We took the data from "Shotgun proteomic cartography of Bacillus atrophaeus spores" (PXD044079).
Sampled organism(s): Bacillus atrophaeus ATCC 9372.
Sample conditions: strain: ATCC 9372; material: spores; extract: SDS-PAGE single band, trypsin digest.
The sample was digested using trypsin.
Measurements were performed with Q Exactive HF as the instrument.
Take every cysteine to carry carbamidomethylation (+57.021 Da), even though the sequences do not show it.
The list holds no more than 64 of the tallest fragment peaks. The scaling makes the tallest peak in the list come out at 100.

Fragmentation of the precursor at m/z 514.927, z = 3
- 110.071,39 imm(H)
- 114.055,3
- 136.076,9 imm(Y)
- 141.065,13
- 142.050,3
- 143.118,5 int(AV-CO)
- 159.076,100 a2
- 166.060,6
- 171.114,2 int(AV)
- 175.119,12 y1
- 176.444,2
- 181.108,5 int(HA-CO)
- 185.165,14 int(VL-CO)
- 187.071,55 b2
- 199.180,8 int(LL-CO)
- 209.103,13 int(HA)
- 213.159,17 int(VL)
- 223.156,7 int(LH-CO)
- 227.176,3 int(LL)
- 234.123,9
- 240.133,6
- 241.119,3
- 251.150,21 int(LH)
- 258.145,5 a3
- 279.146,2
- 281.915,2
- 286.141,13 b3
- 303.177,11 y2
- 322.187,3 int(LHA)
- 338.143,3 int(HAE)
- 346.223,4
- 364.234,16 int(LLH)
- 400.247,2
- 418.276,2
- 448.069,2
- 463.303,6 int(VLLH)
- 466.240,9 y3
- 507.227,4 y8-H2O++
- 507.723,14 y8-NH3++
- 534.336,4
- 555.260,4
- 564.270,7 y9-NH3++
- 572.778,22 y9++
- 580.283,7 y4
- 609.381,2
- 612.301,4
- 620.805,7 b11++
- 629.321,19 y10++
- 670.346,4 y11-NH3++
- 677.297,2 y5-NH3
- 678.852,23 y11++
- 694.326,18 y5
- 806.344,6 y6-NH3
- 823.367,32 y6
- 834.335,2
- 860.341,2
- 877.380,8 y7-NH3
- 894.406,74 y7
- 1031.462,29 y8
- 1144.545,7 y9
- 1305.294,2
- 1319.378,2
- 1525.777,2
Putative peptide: DAVLLHAENNYQR, almost certain, 99%
Formula: C66H103N21O22
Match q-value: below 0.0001
Taxon: Bacillus atrophaeus
Residues whose order the peaks leave open: D1-A2